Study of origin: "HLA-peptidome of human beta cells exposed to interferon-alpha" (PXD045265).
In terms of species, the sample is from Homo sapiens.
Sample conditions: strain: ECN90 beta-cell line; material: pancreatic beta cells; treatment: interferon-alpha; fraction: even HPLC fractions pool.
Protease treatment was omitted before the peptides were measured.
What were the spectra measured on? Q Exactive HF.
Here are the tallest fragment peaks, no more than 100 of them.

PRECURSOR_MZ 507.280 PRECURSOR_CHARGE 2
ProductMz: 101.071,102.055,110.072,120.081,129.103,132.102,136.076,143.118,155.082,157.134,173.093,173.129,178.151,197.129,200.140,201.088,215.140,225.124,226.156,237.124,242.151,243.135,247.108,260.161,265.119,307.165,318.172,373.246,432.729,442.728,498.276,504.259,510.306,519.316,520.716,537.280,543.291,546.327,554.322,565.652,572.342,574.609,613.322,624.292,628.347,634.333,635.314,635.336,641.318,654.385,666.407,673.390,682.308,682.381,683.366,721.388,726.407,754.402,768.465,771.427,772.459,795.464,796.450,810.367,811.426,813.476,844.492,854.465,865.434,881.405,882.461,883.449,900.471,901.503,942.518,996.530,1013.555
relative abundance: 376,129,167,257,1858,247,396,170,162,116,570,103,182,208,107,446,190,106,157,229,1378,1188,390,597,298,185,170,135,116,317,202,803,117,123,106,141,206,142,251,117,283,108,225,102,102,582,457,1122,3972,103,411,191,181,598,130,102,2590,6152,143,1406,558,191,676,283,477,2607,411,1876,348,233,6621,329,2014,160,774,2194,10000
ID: AEFRHLQL
Confidence: 0.99
PTMs: none | Formula: C46H72N14O12 | Calculated mass: 1012.5454 Da | Explained intensity: 70% | Backbone bonds with an ion: 7 of 7 | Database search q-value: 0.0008 | Protein's organism: Homo sapiens | Observed mass: 1012.545 Da | Order not fixed by the main ion series: none
Labelled peaks:
| m/z | ion |
|---|---|
| 101.071 | imm Q |
| 102.055 | imm E |
| 110.072 | imm H |
| 120.081 | imm F |
| 132.102 | y1 |
| 173.093 | a2 |
| 201.088 | b2 |
| 242.151 | y2-H2O |
| 243.135 | y2-NH3 |
| 260.161 | y2 |
| 373.246 | y3 |
| 432.729 | b7-H2O(2+) |
| 498.276 | precursor-H2O(2+) |
| 504.259 | b4 |
| 510.306 | y4 |
| 554.322 | internal FRHL |
| 613.322 | a5 |
| 624.292 | b5-NH3 |
| 641.318 | b5 |
| 666.407 | y5 |
| 726.407 | a6 |
| 754.402 | b6 |
| 796.450 | y6-NH3 |
| 813.476 | y6 |
| 854.465 | a7 |
| 865.434 | b7-NH3 |
| 882.461 | b7 |
| 942.518 | y7 |
| 1013.555 | precursor |